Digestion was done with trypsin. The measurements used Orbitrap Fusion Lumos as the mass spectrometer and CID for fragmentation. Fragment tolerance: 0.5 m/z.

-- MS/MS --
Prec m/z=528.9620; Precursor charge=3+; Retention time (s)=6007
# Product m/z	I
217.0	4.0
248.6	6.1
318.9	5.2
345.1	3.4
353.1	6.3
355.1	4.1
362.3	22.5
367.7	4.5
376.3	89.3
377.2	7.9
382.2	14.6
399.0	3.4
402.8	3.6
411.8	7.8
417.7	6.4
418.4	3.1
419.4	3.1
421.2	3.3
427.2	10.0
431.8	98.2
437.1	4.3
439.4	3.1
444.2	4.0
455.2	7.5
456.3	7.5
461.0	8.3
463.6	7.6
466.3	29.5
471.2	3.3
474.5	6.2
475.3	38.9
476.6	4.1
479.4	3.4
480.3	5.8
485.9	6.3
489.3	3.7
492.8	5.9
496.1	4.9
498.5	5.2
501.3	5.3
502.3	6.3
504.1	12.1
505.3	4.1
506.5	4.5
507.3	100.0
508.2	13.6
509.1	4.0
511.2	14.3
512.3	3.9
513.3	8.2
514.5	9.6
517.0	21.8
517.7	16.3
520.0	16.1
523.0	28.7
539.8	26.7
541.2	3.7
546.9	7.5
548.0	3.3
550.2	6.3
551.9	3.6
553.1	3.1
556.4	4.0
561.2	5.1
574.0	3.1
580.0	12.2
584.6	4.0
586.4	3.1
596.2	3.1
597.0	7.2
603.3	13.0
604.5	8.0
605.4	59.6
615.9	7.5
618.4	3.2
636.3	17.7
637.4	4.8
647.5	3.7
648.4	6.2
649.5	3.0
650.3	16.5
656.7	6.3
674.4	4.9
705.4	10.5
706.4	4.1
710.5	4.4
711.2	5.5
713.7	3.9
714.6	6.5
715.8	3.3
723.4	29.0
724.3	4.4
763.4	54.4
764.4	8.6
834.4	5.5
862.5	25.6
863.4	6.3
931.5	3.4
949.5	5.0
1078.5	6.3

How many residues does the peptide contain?
10 amino acid residues.

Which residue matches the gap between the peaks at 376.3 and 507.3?
The residue mass of methionine (M) is 131.0, which matches the gap of 131.0.

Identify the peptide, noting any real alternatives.
1. (tmt)-EYGALVSEMK(tmt) (secure, 99%)

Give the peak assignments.
362.3 = y_4 2+, 376.3 = y_1, 377.2 = y_1 isotope, 382.2 = b_5 2+, 411.8 = y_5 2+, 431.8 = b_6 2+, 466.3 = b_7-H2O 2+, 475.3 = b_7 2+, 489.3 = y_2-H2O, 507.3 = y_2, 508.2 = y_2 isotope, 523.0 = parent-H2O 3+, 539.8 = b_8 2+, 605.4 = b_9 2+, 618.4 = y_3-H2O, 636.3 = y_3, 637.4 = y_3 isotope, 650.3 = b_4, 705.4 = y_4-H2O, 723.4 = y_4, 724.3 = y_4 isotope, 763.4 = b_5, 764.4 = b_5 isotope, 862.5 = b_6, 863.4 = b_6 isotope, 949.5 = b_7, 1078.5 = b_8

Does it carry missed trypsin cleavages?
None were missed.

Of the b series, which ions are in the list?
b4, b5, b6, b7, b8 and b9.

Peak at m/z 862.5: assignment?
It is b_6 at m/z 862.5: the first 6 residues (EYGALV), charge 1+.